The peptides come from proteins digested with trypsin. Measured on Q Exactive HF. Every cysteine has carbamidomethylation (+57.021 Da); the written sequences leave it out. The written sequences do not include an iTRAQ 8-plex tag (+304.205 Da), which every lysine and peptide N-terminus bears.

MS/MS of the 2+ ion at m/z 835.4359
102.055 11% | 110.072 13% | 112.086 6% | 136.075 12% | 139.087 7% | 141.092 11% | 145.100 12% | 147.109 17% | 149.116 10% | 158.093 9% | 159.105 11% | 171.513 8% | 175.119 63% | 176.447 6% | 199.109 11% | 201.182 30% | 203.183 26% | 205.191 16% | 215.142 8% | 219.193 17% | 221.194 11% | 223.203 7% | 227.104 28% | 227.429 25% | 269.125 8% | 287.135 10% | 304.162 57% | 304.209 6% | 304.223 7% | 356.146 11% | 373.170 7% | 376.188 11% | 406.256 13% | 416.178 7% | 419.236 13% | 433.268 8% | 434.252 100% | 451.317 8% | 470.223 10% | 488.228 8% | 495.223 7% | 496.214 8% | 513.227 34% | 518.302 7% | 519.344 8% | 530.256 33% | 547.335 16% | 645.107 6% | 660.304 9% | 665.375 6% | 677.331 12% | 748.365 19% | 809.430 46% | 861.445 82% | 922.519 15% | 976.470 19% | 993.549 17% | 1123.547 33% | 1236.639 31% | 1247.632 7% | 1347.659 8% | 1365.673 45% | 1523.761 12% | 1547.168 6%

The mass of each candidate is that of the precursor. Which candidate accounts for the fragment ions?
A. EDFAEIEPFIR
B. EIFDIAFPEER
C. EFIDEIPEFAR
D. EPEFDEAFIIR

B fits best.

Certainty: very high, 99%
Fragment matches:
102.055  immonium E
112.086  immonium R-NH3
158.093  y(1)-NH3
175.119  y(1)
199.109  int PE-CO
227.104  int PE
287.135  y(2)-NH3
304.162  y(2)
356.146  int PEE
376.188  int IFD
406.256  a(1)
416.178  y(3)-NH3
434.252  b(1)
513.227  y(4)-NH3
519.344  a(2)
530.256  y(4)
547.335  b(2)
660.304  y(5)-NH3
677.331  y(5)
748.365  y(6)
809.430  b(4)
861.445  y(7)
922.519  b(5)
976.470  y(8)
993.549  b(6)
1123.547  y(9)
1236.639  y(10)